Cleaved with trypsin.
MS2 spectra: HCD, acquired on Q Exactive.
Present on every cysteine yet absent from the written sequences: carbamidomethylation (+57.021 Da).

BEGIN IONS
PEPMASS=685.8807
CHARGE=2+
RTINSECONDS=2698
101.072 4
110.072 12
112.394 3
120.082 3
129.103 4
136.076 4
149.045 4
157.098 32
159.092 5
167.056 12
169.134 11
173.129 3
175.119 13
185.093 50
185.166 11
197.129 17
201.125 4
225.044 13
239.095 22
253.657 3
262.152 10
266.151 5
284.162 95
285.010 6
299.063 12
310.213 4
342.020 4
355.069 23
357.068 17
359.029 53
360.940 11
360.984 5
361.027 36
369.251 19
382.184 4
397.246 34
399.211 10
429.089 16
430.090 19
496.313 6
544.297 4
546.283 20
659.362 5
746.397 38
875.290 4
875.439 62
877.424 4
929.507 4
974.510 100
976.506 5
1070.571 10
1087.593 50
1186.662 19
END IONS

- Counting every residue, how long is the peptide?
  A total of 12 residues.

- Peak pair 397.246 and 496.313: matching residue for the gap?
  The interval measures 99.067 and matches valine (V), residue mass 99.068.

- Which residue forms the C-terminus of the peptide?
  That is arginine (R).

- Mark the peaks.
  y1 +R (175.119); y2 +S (262.152); y3 +H (399.211); y4 +F (546.283); y5 +I (659.362); y6 +S (746.397); y7 +E (875.439); y8 +V (974.510); y9 +I (1087.593); y9++ (544.297); y10 +V (1186.662); b2 +SP (185.093); b3 +V (284.162); b4 +I (397.246); b5 +V (496.313); y3-NH3 (382.184); y9-NH3 (1070.571); b3-H2O (266.151); a2 (157.098); a4 (369.251); int(PV-CO) (169.134); int(SI-CO) (173.129); int(PV) (197.129); int(SI) (201.125); int(PVI) (310.213); imm H (110.072); imm F (120.082)

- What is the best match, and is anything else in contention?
  SPVIVESIFHSR
Conf.: 99%

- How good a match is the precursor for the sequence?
  The m/z should be 685.8750 in theory, so the error is +8.3 ppm.

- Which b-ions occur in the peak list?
  b2, b3, b4 and b5.

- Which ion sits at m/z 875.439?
  Identity of m/z 875.439: y7 - the last 7 residues (ESIFHSR), charge 1+.